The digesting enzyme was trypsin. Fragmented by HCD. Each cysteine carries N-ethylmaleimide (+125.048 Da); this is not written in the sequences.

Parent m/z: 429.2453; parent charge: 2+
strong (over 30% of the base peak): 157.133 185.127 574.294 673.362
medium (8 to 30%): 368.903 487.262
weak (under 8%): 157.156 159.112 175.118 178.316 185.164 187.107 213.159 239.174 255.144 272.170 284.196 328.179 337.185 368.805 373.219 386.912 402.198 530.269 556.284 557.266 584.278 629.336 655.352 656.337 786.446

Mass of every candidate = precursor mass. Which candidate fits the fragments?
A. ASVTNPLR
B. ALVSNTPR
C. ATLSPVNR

B
Count of matched b and y ions: 2 for A, 10 for B and 2 for C.

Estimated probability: 99%
Assignments: {"157.133": "a2", "159.112": "int. VS-CO", "175.118": "y1", "185.127": "b2", "185.164": "int. LV-CO", "187.107": "int. VS", "213.159": "int. LV", "255.144": "y2-NH3", "272.170": "y2", "284.196": "b3", "328.179": "y6-H2O 2+", "337.185": "y6 2+", "373.219": "y3", "402.198": "int. VSNT", "487.262": "y4", "556.284": "y5-H2O", "557.266": "y5-NH3", "574.294": "y5", "655.352": "y6-H2O", "656.337": "y6-NH3", "673.362": "y6", "786.446": "y7"}